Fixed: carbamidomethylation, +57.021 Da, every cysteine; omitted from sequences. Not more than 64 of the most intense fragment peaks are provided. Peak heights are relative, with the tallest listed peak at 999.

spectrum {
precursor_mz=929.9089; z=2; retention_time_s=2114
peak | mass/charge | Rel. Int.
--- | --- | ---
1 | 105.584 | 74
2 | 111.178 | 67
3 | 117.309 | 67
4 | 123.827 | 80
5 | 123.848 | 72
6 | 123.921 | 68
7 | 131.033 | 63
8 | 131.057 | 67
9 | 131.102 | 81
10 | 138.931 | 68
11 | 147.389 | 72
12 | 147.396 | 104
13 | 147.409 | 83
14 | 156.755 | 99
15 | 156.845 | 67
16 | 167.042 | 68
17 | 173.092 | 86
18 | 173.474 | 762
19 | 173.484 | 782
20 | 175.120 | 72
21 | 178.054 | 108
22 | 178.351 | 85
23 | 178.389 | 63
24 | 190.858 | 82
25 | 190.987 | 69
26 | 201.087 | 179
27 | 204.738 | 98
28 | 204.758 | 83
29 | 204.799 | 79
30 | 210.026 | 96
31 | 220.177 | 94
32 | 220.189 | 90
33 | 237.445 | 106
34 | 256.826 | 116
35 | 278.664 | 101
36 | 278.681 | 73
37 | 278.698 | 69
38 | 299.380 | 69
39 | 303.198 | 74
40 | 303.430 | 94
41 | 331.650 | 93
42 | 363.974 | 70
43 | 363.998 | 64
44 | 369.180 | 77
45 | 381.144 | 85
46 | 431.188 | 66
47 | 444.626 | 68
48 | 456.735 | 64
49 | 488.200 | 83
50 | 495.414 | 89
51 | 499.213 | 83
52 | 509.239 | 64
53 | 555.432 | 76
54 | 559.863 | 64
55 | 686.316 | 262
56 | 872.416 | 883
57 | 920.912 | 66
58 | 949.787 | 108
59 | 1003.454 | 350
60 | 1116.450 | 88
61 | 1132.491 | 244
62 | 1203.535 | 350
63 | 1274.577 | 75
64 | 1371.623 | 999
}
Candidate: AEEGTPAAEMPEQVEDR (prob. 0.99)
PTMs: none; Chemical formula: C75H119N21O32S; Monoisotopic mass: 1857.8051 Da; Mass error: -1.0 ppm; Intensity explained: 41%; Bond coverage: 8 of 16; From protein: Ribosomal protein uS12 methylthiotransferase RimO (rimO, Q726F7); Position in protein: 326-342; Protein's organism: Nitratidesulfovibrio vulgaris
Identified fragments:
y(12)+ 1371.623
y(7)+ 872.416
y(10)+ 1203.535
y(8)+ 1003.454
y(12)++ 686.316
y(9)+ 1132.491
b(2)+ 201.087
a(2)+ 173.092
b(5)+ 488.200
internal PAAE 369.180
y(11)+ 1274.577
y(1)+ 175.120
precursor-H2O++ 920.912

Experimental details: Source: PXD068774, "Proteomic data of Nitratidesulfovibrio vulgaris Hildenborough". Organism: Nitratidesulfovibrio vulgaris str. Hildenborough. The sample: strain: Hildenborough DSM 644; material: whole cell pellet; treatment: no sulfamethoxazole; dose: 0 µM; medium: hydrogen, acetate, sulfate; time: day 31, late stationary phase; extract: tryptic digest of crude extract. Digest: trypsin. Instrument: Orbitrap Fusion, HCD.